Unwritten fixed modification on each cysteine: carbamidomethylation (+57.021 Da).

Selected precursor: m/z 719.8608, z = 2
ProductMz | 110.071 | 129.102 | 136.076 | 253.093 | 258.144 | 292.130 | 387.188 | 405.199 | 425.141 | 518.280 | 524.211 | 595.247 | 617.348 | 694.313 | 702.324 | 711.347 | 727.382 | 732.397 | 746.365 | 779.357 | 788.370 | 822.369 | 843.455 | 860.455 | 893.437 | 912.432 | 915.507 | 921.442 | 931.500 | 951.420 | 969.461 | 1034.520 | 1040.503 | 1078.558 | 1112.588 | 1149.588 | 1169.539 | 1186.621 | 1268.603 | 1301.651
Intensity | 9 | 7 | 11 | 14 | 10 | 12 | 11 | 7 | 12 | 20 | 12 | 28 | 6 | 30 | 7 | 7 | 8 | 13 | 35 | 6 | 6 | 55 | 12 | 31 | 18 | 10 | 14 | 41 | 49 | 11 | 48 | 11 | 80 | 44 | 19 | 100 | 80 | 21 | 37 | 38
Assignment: HDGDVAVQVLEEK [confident]
Modifications: none
Formula: C61H99N17O23
Calculated monoisotopic mass: 1437.7100 Da
Precursor mass error: -2.0 ppm
Intensity explained: 37%
Cleavages seen: 9 of 12
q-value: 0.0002
From protein: ACT domain-containing protein (PPAR00522_LOCUS12570, A0A7S0V0Y4)
Protein positions: 464-476
Order not shown by the fragments: G3-D4, E11-K13
Peak annotations: 405.20 = y3 +EEK; 518.28 = y4 +L; 617.35 = y5 +V; 915.51 = y8 +AVQ; 1186.62 = y11 +GDV; 1301.65 = y12 +D; 253.09 = b2 +HD; 425.14 = b4 +GD; 524.21 = b5 +V; 595.25 = b6 +A; 694.31 = b7 +V; 822.37 = b8 +Q; 921.44 = b9 +V; 1034.52 = b10 +L; 129.10 = y1-H2O; 258.14 = y2-H2O; 387.19 = y3-H2O; 1112.59 = y10-NH3; 711.35 = precursor-NH3 2+; 110.07 = H immonium

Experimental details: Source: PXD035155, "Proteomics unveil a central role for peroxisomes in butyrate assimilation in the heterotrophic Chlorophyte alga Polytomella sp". The sample originates from Polytomella sp. SAG 198.80. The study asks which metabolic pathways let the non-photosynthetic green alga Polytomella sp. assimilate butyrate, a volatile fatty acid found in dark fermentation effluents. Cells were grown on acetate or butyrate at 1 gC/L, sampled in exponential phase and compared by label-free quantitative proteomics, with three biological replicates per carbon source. Conditions of this sample: strain: SAG 198.80; material: cells; medium: HAP medium with acetate (1 gC/L); time: exponential growth phase. Protease used: trypsin. The mass spectrometer used for acquisition was Q Exactive HF.